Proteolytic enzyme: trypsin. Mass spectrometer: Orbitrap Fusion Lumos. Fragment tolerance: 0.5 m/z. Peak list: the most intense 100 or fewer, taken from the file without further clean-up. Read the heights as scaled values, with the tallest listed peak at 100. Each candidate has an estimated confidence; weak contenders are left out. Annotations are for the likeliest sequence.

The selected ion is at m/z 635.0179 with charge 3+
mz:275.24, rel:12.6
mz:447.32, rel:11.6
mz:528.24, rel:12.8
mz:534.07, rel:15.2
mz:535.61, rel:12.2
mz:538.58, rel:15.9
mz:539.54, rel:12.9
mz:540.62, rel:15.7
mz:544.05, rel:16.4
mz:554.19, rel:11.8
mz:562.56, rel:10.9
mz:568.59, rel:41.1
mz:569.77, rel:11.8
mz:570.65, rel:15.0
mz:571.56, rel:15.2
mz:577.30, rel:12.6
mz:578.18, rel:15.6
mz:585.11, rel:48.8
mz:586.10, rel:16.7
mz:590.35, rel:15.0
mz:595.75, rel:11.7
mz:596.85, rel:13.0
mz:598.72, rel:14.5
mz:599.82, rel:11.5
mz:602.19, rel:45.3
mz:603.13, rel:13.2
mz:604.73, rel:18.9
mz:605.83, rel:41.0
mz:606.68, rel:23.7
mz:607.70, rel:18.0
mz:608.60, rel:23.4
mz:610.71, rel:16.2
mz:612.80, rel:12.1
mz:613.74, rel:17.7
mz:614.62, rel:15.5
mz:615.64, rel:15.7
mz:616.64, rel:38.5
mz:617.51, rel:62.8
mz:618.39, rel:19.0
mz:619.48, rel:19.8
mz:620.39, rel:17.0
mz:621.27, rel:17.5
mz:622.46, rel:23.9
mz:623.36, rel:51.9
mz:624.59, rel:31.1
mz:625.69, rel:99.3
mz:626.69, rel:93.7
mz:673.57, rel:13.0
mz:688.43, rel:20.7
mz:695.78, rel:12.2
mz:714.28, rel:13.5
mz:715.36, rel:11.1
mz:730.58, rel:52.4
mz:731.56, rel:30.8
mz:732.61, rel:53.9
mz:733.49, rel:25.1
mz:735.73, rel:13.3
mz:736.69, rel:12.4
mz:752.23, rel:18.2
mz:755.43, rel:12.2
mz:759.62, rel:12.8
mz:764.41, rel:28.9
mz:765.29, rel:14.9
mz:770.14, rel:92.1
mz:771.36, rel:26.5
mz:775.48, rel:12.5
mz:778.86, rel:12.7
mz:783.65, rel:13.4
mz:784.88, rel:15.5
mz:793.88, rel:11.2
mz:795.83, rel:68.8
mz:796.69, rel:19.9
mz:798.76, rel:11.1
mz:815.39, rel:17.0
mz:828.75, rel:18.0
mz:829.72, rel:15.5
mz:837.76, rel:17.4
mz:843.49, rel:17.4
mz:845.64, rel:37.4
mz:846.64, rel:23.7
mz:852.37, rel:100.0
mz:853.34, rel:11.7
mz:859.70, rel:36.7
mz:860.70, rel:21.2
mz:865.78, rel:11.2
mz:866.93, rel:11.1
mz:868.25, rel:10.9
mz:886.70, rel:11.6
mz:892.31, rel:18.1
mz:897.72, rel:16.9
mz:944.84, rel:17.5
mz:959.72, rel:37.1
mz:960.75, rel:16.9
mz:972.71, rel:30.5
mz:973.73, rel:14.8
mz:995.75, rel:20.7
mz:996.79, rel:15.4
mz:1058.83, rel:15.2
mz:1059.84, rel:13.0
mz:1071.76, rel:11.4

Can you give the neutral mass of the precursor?
Taking the proton mass 1.00728 off the m/z and then multiplying by 3 gives 1902.032 Da.

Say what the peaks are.
y(6) = 617.51, y(7) = 732.61, y(8) = 845.64, y(14)(2+) = 752.23, y(15)(2+) = 795.83, y(16)(2+) = 852.37, y(16)(3+) = 568.59, y(17)(3+) = 602.19, b(7) = 759.62, b(9) = 959.72, b(10) = 1058.83, b(16)(2+) = 815.39, y(6)+i = 618.39, y(7)+i = 733.49, b(9)+i = 960.75

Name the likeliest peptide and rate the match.
VTISKDDSIVLDGLGDKK
Confidence in the match: very strong

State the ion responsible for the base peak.
mz=852.37; ion=y(16)(2+); description=the last 16 residues (ISKDDSIVLDGLGDKK), charge 2+

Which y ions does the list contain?
y6, y7, y8, y14, y15, y16 and y17.